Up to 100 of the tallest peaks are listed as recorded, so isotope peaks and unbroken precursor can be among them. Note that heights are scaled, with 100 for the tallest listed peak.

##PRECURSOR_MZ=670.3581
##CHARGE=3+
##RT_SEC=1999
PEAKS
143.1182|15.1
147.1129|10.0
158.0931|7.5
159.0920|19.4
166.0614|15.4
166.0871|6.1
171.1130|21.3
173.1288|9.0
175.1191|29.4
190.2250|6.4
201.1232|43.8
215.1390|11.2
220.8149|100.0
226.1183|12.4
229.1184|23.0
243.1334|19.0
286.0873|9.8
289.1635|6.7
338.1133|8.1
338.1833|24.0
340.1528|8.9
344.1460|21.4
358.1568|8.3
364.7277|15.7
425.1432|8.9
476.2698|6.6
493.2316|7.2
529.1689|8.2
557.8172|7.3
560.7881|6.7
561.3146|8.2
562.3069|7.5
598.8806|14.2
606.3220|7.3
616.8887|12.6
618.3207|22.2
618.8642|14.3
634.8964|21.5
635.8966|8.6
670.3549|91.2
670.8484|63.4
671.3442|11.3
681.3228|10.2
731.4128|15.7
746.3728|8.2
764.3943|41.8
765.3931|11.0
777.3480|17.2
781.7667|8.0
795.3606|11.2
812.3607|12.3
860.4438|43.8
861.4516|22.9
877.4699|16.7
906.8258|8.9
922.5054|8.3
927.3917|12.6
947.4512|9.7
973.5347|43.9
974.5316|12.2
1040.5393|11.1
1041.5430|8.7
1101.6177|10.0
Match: (fo)-HGDSLKEIKIEISELNR
Certainty: high
Modified residues: formylation on the N-terminus
Chemical formula: C86H145N25O30
Theoretical neutral mass: 2008.0589 Da
Backbone bonds with an ion: 11 of 16
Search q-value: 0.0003
Protein: Keratin, type II cytoskeletal 2 epidermal (KRT2, P35908)
Organism: Homo sapiens
Stretches of unproven order: G2-D3, L5-E7, S13-L15
Peak identities: 973.5347 [y8]; 860.4438 [y7]; 175.1191 [y1]; 861.4516 [y7 isotope]; 618.3207 [y5]; 777.3480 [b7-H2O]; 731.4128 [y6]; 166.0614 [b1]; 974.5316 [y8 isotope]; 795.3606 [b7]; 1101.6177 [y9]; 425.1432 [b4]; 922.5054 [y16++]; 338.1133 [b3]; 158.0931 [y1-NH3]; 289.1635 [y2]

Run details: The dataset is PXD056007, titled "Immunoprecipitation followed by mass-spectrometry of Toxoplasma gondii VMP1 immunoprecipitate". The sample was taken from Toxoplasma gondii RH. Recorded for this sample: strain: RH TIR1; material: tachyzoites grown in human foreskin fibroblasts; genotype: parental (RHTIR1); treatment: no auxin (IAA); time: 48 h post-infection; extract: anti-HA immunoprecipitate. The protease here was trypsin. Data were collected with HCD fragmentation on Q Exactive HF.